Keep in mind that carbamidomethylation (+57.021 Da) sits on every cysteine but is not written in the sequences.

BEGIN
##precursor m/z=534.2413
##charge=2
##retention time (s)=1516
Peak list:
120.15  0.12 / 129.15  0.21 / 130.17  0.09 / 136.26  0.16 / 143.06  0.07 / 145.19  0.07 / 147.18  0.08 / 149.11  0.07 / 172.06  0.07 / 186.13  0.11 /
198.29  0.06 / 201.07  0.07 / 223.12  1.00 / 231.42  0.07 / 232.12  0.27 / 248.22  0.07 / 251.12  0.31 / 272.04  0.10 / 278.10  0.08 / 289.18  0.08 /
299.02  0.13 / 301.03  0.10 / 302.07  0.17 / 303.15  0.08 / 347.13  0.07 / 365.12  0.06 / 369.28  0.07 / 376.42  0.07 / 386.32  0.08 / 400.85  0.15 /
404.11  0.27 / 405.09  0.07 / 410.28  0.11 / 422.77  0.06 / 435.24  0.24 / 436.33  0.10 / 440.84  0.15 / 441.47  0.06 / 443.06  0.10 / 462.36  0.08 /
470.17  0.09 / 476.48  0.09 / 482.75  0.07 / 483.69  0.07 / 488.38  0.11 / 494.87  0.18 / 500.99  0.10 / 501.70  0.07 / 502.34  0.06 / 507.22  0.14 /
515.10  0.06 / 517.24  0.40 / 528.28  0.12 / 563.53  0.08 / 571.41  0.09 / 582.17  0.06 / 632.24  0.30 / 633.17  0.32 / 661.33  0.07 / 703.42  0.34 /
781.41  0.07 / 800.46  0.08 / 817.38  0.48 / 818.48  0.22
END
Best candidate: SYNADLGDGR (confident, 99%)
Modified residues: none | Formula: C43H66N14O18 | Monoisotopic mass: 1066.4680 Da | Explained intensity: 41% | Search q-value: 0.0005 | Measured neutral mass: 1066.468 Da | Stretches of unproven order: S1-Y2, G7-D8, G9-R10
Fragment matches:
a2 223.12
y2 232.12
b2 251.12
b3 365.12
y4 404.11
y4 M+1 405.09
y5 517.24
y6 632.24
y7 703.42
y8 817.38
y8 M+1 818.48

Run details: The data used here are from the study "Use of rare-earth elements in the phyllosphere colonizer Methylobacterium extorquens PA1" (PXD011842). In terms of species, the sample is from Methylorubrum extorquens PA1. Sample conditions: strain: PA1; material: bacterial cells. Proteolysis was carried out with trypsin. The peptide ions were fragmented by HCD; the mass spectrometer was Orbitrap Fusion. Expect fragment mass errors of up to 0.5 m/z.